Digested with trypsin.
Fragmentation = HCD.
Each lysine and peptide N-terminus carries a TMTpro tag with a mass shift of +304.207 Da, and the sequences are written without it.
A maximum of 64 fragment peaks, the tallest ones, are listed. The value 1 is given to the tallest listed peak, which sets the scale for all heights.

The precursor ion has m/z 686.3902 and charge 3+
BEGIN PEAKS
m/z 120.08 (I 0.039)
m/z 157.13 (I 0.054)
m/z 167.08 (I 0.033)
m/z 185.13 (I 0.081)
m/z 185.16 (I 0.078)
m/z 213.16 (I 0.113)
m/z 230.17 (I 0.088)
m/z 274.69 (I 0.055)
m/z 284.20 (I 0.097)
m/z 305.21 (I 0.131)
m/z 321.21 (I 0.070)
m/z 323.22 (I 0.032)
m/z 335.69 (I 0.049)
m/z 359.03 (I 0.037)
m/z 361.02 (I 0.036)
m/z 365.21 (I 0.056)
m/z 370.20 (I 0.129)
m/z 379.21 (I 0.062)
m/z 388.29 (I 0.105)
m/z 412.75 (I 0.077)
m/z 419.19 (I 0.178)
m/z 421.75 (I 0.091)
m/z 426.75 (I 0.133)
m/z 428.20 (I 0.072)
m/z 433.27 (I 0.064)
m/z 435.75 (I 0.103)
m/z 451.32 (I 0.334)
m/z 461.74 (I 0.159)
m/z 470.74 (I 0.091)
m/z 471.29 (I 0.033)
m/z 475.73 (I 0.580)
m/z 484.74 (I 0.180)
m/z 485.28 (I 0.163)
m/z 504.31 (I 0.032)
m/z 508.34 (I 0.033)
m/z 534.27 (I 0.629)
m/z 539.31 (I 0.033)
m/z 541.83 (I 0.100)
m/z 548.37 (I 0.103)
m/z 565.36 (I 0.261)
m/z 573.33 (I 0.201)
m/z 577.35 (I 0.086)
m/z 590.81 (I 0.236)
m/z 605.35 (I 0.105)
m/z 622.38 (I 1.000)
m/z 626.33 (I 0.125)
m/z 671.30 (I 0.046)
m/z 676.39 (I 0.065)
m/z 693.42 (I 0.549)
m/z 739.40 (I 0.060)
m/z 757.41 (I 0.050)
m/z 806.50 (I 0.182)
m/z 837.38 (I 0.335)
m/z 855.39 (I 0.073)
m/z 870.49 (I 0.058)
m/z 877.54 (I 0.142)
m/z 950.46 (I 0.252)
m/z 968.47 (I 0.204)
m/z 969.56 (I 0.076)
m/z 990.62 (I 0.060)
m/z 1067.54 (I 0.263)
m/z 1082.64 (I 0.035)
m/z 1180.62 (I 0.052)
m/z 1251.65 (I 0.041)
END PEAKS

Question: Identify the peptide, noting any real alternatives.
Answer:
1. QAS[+79.9663]PSIVIALAGNK | 99%

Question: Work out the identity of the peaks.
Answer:
y1	451.32
y2	565.36
y3	622.38
y4	693.42
y5	806.50
y6	877.54
y7	990.62
b1	433.27
b2	504.31
b3	671.30
b5	855.39
b6	968.47
b7	1067.54
b8	1180.62
b9	1251.65
y3-NH3	605.35
y4-NH3	676.39
b3-H3PO4	573.33
b5-H3PO4	757.41
b5-H2O	837.38
b6-H3PO4	870.49
b6-H2O	950.46
b7-H3PO4	969.56
b8-H3PO4	1082.64
internal IA-CO	157.13
internal IA	185.13
internal IV-CO	185.16
internal IV	213.16
internal VIA	284.20
intact tag	305.21

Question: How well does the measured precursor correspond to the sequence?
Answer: Against the calculated m/z of 686.3932, the error is -4.4 ppm.